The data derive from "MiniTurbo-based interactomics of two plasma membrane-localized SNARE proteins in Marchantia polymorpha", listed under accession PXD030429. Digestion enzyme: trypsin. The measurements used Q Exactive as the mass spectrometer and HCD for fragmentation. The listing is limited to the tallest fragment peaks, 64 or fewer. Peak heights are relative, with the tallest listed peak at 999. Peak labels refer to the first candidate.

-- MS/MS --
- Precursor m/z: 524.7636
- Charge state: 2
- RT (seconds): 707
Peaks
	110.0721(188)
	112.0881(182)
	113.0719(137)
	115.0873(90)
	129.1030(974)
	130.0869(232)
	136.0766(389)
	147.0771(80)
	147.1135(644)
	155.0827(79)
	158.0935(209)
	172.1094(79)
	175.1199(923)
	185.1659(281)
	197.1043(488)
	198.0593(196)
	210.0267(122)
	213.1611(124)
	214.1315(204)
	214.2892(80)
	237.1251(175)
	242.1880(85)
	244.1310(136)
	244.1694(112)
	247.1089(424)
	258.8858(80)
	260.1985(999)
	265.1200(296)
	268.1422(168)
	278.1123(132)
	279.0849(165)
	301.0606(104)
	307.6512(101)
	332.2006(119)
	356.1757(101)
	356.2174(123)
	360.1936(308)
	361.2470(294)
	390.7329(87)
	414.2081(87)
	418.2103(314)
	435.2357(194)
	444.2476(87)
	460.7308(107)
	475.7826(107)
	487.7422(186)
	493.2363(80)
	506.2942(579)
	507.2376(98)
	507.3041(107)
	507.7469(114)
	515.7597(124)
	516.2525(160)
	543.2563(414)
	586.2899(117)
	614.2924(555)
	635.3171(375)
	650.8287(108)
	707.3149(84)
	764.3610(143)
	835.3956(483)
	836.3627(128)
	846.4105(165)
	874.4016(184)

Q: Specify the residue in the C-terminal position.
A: Arginine (R).

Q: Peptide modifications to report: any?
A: No, none.

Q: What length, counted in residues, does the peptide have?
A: Peptide length = 9 residues.

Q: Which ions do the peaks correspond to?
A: 112.0881: R-NH3 immonium, 136.0766: Y immonium, 158.0935: y1-NH3+, 175.1199: y1+, 197.1043: b2-NH3+, 214.1315: b2+, 268.1422: b3-NH3+, 307.6512: b6++, 356.1757: b7++, 414.2081: b4+, 418.2103: y3-NH3+, 435.2357: y3+, 487.7422: y8-NH3++, 515.7597: prec-H2O++, 516.2525: prec-NH3++, 543.2563: b5+, 614.2924: b6+, 635.3171: y5+, 764.3610: y6+, 835.3956: y7+, 846.4105: a8+, 874.4016: b8+

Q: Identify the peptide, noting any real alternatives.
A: GRAEEAPYR
Assignment confidence: high, 99%
Could also be: none found

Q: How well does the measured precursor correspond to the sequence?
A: Expected m/z 524.7622; deviation +2.8 ppm.

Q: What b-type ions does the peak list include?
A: b2, b4, b5, b6, b7 and b8.

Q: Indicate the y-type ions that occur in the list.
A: y1, y3, y5, y6 and y7.